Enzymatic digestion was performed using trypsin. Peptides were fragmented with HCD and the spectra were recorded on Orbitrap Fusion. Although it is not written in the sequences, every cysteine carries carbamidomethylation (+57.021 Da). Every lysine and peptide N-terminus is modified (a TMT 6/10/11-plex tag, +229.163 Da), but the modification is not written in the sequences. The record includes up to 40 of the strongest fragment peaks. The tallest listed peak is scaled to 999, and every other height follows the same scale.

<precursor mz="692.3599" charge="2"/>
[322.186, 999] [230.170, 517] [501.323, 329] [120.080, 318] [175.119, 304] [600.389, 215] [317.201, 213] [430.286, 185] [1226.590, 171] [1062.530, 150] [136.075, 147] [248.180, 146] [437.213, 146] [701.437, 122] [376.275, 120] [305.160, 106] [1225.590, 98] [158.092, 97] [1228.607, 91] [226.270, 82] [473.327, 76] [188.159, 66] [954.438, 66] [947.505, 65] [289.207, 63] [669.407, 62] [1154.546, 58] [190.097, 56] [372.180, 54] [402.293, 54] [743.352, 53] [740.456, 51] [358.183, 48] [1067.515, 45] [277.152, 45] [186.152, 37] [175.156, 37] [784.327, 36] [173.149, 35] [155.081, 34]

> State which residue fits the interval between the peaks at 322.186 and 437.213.
The gap amounts to 115.027; the matching residue is aspartate (D) at residue mass 115.027.

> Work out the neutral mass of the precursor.
1382.705 Da, obtained as 2 × (m/z − 1.00728).

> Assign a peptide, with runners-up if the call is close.
SLAVTMDDFR
Chance of being right: 0.99
Other contenders: none close

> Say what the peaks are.
imm(F) 120.080; y1-NH3 158.092; y1 175.119; tag ion 230.170; a1 289.207; y2-NH3 305.160; b1 317.201; y2 322.186; a2 402.293; b2 430.286; y3 437.213; a3 473.327; b3 501.323; b4 600.389; b5 701.437; y6 784.327; b7 947.505; y8 954.438; b8 1062.530; y9 1067.515